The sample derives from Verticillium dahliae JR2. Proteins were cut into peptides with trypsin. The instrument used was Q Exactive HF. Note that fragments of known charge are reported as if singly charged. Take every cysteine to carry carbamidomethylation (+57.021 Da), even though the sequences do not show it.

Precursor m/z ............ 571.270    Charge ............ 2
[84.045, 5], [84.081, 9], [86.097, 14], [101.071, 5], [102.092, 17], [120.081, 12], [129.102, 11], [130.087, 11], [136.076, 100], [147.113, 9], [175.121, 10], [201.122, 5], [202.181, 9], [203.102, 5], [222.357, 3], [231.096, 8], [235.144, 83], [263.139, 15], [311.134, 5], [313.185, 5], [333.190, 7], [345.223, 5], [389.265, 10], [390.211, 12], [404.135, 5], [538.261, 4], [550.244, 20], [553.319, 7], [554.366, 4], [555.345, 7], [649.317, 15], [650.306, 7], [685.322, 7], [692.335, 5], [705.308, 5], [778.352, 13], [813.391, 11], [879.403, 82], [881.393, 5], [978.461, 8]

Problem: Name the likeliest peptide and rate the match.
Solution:
- YVTEVCGWK, 0.99

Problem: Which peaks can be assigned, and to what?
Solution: 84.045 = immonium E-H2O, 84.081 = immonium K-NH3, 129.102 = y1-H2O, 130.087 = y1-NH3, 136.076 = immonium Y, 147.113 = y1, 201.122 = int(VT), 203.102 = int(TE-CO), 231.096 = int(TE), 235.144 = a2, 263.139 = b2, 333.190 = y2, 390.211 = y3, 404.135 = int(CGW), 550.244 = y4, 649.317 = y5, 778.352 = y6, 879.403 = y7, 978.461 = y8